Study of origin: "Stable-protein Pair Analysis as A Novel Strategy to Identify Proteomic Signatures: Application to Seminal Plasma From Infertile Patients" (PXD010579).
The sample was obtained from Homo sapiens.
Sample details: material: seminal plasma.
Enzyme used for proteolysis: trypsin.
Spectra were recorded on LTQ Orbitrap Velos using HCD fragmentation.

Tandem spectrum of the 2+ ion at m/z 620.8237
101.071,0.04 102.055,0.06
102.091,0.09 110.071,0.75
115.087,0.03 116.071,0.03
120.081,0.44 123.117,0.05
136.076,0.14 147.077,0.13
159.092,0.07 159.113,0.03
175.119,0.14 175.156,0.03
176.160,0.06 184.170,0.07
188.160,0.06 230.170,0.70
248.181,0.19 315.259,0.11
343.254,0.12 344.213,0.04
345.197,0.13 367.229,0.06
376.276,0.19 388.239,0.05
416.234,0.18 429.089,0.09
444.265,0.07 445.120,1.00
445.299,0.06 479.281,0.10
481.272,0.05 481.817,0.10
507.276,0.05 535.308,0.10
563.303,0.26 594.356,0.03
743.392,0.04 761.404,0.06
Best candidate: [+229.1629]-DAFPTFSVQ (very strong, 98%)
Monoisotopic mass: 1239.6338 Da | Error: -0.8 ppm | Explained intensity: 35% | Protein: Mucin-6 (MUC6, Q6W4X9) | Precursor neutral mass: 1239.633 Da | Peptide ends: one end was not made by the enzyme | Order not shown by the fragments: P4-T5, F6-V8
Annotation: 101.071 imm(Q) | 120.081 imm(F) | 147.077 y1 | 230.170 tag ion | 345.197 b1 | 388.239 a2 | 416.234 b2 | 535.308 a3 | 563.303 b3 | 743.392 b5-H2O | 761.404 b5